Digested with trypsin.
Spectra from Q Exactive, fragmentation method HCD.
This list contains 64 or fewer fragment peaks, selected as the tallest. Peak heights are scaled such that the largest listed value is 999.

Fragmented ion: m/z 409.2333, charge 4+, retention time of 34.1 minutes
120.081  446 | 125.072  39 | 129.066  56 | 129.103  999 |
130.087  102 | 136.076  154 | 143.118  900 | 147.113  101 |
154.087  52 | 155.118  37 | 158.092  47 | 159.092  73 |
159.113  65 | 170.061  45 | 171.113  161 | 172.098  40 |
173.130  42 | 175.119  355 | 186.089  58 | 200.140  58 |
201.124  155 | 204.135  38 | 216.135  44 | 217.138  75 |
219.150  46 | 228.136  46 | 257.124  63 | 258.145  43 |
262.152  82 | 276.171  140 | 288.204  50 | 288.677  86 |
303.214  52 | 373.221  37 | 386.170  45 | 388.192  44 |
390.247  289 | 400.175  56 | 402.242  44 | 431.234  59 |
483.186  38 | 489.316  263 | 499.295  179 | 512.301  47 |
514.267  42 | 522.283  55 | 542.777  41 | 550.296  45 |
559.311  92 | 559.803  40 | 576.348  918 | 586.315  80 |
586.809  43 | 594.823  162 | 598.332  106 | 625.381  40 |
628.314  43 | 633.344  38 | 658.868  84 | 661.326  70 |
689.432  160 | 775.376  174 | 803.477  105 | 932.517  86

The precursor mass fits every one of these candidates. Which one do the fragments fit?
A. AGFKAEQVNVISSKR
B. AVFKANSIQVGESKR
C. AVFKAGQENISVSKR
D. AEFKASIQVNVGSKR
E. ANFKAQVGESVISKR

Choice C (AVFKAGQENISVSKR). Totals of matched b and y ions: 7 for A, 7 for B, 13 for C, 3 for D and 5 for E.

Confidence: near certain, 99%
Peak identities:
- Imm-F, 120.081
- int(AG), 129.066
- a2, 143.118
- y1-NH3, 158.092
- b2, 171.113
- int(IS-CO), 173.130
- y1, 175.119
- int(GQ), 186.089
- int(KA), 200.140
- int(IS), 201.124
- int(SK), 216.135
- int(NI), 228.136
- int(AGQ), 257.124
- int(FK), 276.171
- y5++, 288.677
- y2, 303.214
- y3-NH3, 373.221
- int(AGQE), 386.170
- y3, 390.247
- y7++, 402.242
- y4, 489.316
- y9-NH3++, 522.283
- y10-H2O++, 550.296
- y5, 576.348
- y11-NH3++, 586.315
- y11++, 594.823
- y12++, 658.868
- y6, 689.432
- y7, 803.477
- y8, 932.517